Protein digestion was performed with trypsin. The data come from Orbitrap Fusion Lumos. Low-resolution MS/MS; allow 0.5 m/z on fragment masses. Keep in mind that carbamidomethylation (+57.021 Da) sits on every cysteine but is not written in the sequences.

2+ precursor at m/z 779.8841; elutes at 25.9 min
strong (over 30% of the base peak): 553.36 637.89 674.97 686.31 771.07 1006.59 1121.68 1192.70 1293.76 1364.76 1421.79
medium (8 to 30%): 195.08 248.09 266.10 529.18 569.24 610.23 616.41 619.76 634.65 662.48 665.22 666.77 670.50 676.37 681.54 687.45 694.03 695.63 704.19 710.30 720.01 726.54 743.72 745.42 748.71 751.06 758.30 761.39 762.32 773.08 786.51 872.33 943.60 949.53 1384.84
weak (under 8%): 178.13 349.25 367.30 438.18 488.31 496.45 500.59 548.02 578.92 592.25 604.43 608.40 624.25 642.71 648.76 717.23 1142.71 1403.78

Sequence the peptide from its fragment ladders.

The precursor ion at m/z 779.8841 carries charge 2+, so its neutral mass is 1557.754 Da.

From the C-terminus, the y series, with water plus one proton (19.018) as its origin:
y 488.31: +469.29 = a stretch of undetermined residues
y 616.41: +128.10 = perhaps K/Q, or A + G (order unknown)
y 687.45: +71.04 = A
y 786.51: +99.06 = V
y 949.53: +163.02 = Y
y 1006.59: +57.06 = G
y 1121.68: +115.09 = D
y 1192.70: +71.02 = A
y 1293.76: +101.06 = T
y 1364.76: +71.00 = A
y 1421.79: +57.03 = G
Gap between the last y ion and the whole peptide (MH+): 136.97 = H

We read the b series from the N-terminus, starting from a proton (1.007):
b2 195.08: +194.07 = perhaps G + H, or P + P (order unknown)
b3 266.10: +71.02 = A
b4 367.30: +101.20 = T
b5 438.18: +70.88 = A
b6 553.36: +115.18 = D
b7 610.23: +56.87 = G
b9 872.33: +262.10 = perhaps D + F, or D + M(+15.99), or M + M, or V + Y (order unknown)
b10 943.60: +71.27 = A
b 1142.71: +199.11 = perhaps A + K/Q (order unknown)
b 1384.84: +242.13 = perhaps E + L/I, or K/Q + N (order unknown)
From: last b ion; to: whole peptide (MH+ - H2O); difference: 155.91 = R

Joining the ladders at b 1142.71 and y 488.31: 71.25 = A

That gives HGATADGYVA<128.10>A<242.13>R; these steps do not settle the rest.

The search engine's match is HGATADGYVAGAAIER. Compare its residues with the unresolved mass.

The gap of 128.10 is GA, calculated 128.059.
The gap of 242.13 is IE, calculated 242.127.
Total: 1557.754 Da calculated, 1557.754 Da from the precursor.

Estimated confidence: 99%
Peak labels: {"y4": 488.31, "y6": 616.41, "y7": 687.45, "y8": 786.51, "y9": 949.53, "y10": 1006.59, "y11": 1121.68, "y12": 1192.70, "y13": 1293.76, "y14": 1364.76, "y15": 1421.79, "b2": 195.08, "b3": 266.10, "b4": 367.30, "b5": 438.18, "b6": 553.36, "b7": 610.23, "b9": 872.33, "b10": 943.60, "b13": 1142.71, "b15": 1384.84, "y7-NH3": 670.50, "y15-H2O": 1403.78, "b2-NH3": 178.13, "b3-H2O": 248.09, "b4-H2O": 349.25, "b7-H2O": 592.25, "a8": 745.42, "parent-H2O++": 771.07}